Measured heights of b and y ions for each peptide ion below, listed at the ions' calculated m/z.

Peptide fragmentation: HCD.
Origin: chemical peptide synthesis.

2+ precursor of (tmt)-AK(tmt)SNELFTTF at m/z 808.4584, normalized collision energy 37
- 494.795=999 [b5++]
- 551.337=749 [b6++]
- 624.871=470 [b7++]
- 988.583=230 [b5]
- 675.395=180 [b8++]
- 1101.667=140 [b6]
- 267.134=100 [y2]
- 1248.735=70 [b7]
- 166.086=60 [y1]
- 859.540=60 [b4]
- 725.919=40 [b9++]
- 658.465=30 [b2]
- 301.207=20 [b1]
- 745.497=20 [b3]
- 1315.710=10 [y9]
- 1349.783=10 [b8]

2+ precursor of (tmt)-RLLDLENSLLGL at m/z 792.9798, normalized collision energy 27
- 698.922=999 [b10++]
- 642.380=599 [b9++]
- 727.432=440 [b11++]
- 585.838=170 [b8++]
- 1283.752=90 [b9]
- 302.207=70 [y3]
- 189.123=30 [y2]
- 485.300=30 [b6++]
- 858.493=30 [y8]
- 969.593=30 [b6]
- 1170.668=30 [b8]
- 542.322=20 [b7++]
- 612.439=20 [b3]
- 1083.636=20 [b7]
- 132.102=10 [y1]
- 386.271=10 [b1]
- 415.292=10 [y4]
- 840.550=10 [b5]
- 1396.836=10 [b10]

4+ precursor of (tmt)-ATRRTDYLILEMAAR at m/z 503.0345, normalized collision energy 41
- 310.849=999 [b6+++]
- 465.770=490 [b6++]
- 448.234=280 [y4]
- 577.276=280 [y5]
- 175.119=270 [y1]
- 547.301=230 [b7++]
- 603.843=200 [b8++]
- 690.360=160 [y6]
- 317.193=150 [y3]
- 365.203=120 [b7+++]
- 402.898=90 [b8+++]
- 660.385=70 [b9++]
- 246.156=50 [y2]
- 440.593=40 [b9+++]
- 803.444=30 [y7]
- 301.207=20 [b1]
- 357.732=20 [b4++]
- 478.287=20 [b10+++]
- 716.927=20 [b10++]
- 781.449=20 [b11++]
- 272.506=10 [b5+++]
- 402.255=10 [b2]
- 408.256=10 [b5++]
- 804.438=10 [y13++]

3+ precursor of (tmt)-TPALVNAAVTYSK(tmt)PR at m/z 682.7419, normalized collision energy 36
- 858.504=999 [y14++]
- 612.392=920 [b4]
- 331.218=683 [b1]
- 980.573=631 [y6]
- 711.460=421 [b5]
- 1079.641=394 [y7]
- 668.383=368 [y10++]
- 499.308=315 [b3]
- 1150.678=315 [y8]
- 879.525=289 [y5]
- 1335.758=289 [y10]
- 716.462=210 [y4]
- 825.503=210 [b6]
- 967.577=210 [b8]
- 175.119=184 [y1]
- 272.172=184 [y2]
- 490.790=184 [y6++]
- 611.361=158 [y9++]
- 717.917=158 [y11++]
- 540.324=131 [y7++]
- 575.843=131 [y8++]
- 774.459=131 [y12++]
- 896.540=131 [b7]
- 1221.715=131 [y9]
- 809.978=105 [y13++]
- 1434.827=105 [y11]
- 440.266=79 [y5++]
- 888.027=53 [b13++]
- 1066.646=53 [b9]
- 358.734=26 [y4++]

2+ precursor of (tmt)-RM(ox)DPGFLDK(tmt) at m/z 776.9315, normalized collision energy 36
- 905.529=999 [y6]
- 376.276=639 [y1]
- 648.334=340 [b3]
- 386.271=144 [b1]
- 491.303=82 [y2]
- 604.387=51 [y3]
- 1177.587=51 [b8]
- 751.455=31 [y4]
- 808.477=31 [y5]
- 1020.556=31 [y7]
- 589.297=21 [b8++]

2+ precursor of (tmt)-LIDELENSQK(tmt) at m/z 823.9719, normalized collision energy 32
- 571.365=999 [b3]
- 343.254=729 [b1]
- 1076.578=549 [y7]
- 1191.605=400 [y8]
- 700.408=390 [b4]
- 376.276=380 [y1]
- 456.338=380 [b2]
- 705.409=380 [y4]
- 1304.690=360 [y9]
- 834.452=310 [y5]
- 942.535=310 [b6]
- 947.536=260 [y6]
- 813.492=250 [b5]
- 591.366=240 [y3]
- 504.334=170 [y2]
- 1056.578=150 [b7]
- 1143.609=100 [b8]
- 1271.668=100 [b9]

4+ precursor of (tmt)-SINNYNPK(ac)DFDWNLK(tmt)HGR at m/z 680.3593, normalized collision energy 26
- 892.476=999 [y12++]
- 595.320=889 [y12+++]
- 658.372=569 [b4]
- 935.478=210 [b6]
- 758.897=190 [y10++]
- 949.497=170 [y13++]
- 821.435=160 [b5]
- 544.329=140 [b3]
- 633.334=100 [y13+++]
- 570.335=90 [y7++]
- 701.383=90 [y9++]
- 430.286=80 [b2]
- 843.949=80 [y11++]
- 627.849=30 [y8++]
- 317.202=20 [b1]
- 380.559=20 [y7+++]
- 562.969=20 [y11+++]
- 175.119=10 [y1]
- 232.140=10 [y2]
- 369.199=10 [y3]
- 477.296=10 [y6++]
- 1032.531=10 [b7]
- 1139.664=10 [y7]